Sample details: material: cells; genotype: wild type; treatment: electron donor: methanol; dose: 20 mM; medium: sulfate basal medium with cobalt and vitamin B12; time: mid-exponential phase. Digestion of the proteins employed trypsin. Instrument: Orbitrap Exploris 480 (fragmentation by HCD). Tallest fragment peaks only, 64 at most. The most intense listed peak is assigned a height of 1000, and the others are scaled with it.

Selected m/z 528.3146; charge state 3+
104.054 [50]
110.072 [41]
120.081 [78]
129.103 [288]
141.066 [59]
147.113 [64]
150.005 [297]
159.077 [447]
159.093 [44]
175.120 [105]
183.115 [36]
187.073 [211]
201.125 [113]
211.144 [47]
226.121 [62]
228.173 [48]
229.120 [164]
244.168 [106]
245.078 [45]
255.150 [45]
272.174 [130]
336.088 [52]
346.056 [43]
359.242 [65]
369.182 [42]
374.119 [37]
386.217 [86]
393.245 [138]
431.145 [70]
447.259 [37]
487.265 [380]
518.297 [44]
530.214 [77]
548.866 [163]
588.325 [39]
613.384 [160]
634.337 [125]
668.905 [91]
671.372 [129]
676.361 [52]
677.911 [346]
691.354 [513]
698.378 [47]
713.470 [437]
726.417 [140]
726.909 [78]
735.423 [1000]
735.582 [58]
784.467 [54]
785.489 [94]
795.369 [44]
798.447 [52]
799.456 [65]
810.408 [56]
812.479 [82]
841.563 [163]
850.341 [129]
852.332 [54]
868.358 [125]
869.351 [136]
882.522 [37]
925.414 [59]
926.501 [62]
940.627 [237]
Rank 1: IDEEGVVKPLRVTK
Reliability: near certain
PTMs: none
Molecular formula: C70H123N19O22
Monoisotopic mass: 1581.9090 Da
Backbone bonds with an ion: 8 of 13
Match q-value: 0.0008
Observed mass: 1581.922 Da
Peaks accounted for: 735.423 [y13^2+] | 713.470 [y6] | 677.911 [y12^2+] | 129.103 [y1-18] | 940.627 [y8] | 229.120 [b2] | 548.866 [y10^2+] | 841.563 [y7] | 613.384 [y11^2+] | 726.417 [y13-18^2+] | 201.125 [a2] | 668.905 [y12-18^2+] | 726.909 [y13-17^2+] | 431.145 [int(DEEG)] | 147.113 [y1] | 374.119 [int(DEE)]